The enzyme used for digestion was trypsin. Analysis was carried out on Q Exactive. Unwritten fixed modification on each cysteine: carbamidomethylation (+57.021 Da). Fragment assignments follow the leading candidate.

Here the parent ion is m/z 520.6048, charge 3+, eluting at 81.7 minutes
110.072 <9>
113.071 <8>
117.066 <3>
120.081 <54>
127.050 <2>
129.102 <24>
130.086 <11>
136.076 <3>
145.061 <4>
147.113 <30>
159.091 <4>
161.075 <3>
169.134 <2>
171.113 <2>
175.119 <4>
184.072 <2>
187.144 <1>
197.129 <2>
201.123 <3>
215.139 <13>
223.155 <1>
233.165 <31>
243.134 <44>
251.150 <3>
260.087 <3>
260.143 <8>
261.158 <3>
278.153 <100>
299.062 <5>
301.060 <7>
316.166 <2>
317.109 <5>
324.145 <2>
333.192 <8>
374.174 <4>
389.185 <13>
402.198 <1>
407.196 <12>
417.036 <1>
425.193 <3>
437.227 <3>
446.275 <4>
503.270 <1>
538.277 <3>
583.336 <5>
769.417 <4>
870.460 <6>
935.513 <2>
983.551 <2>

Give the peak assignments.
- 147.113: y1
- 333.192: y2
- 446.275: y3
- 583.336: y4
- 769.417: y5
- 870.460: y6
- 983.551: y7
- 261.158: b2
- 129.102: y1-H2O
- 130.086: y1-NH3
- 316.166: y2-NH3
- 233.165: a2
- 260.087: internal SGD
- 317.109: internal GSGD
- 425.193: internal TWH
- 437.227: internal WHL
- 538.277: internal LTWH
- 110.072: imm H
- 120.081: imm F
- 159.091: imm W

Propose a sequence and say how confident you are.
{"FIGSGDLTWHLWK": "99%"}

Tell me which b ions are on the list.
b2.

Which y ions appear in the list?
y1, y2, y3, y4, y5, y6 and y7.